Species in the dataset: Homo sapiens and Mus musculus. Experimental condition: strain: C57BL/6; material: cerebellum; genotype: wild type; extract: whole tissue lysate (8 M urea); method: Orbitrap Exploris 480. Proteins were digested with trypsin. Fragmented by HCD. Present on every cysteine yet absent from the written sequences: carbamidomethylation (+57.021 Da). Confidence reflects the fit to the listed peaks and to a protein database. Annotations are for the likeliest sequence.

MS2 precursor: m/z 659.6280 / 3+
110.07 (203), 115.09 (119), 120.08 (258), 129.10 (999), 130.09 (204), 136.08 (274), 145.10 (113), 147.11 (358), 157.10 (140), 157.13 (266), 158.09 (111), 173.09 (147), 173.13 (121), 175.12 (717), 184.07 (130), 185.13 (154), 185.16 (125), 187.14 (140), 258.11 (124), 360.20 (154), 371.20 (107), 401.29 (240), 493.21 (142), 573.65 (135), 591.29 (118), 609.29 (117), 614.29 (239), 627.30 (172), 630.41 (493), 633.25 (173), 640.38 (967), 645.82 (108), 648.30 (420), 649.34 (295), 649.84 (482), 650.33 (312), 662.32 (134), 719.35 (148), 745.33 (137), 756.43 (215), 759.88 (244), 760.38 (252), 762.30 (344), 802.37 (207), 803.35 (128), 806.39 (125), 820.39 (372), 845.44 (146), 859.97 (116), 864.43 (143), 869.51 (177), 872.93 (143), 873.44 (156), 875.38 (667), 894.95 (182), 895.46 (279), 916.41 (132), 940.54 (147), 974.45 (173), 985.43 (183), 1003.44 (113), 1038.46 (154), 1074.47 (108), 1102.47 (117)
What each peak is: 147.11 [y1], 633.25 [y5], 762.30 [y6], 875.38 [y7], 974.45 [y8], 614.29 [b5], 745.33 [b6], 802.37 [b7], 916.41 [b8], 1003.44 [b9], 1102.47 [b10], 129.10 [y1-H2O], 130.09 [y1-NH3], 985.43 [b9-H2O], 493.21 [b9-H2O++]
Proposed peptide: NRDVEMGNSVIEEN[Ammonia-loss]EMK
Conf.: moderate, 70%
Neutral mass: 1975.862 Da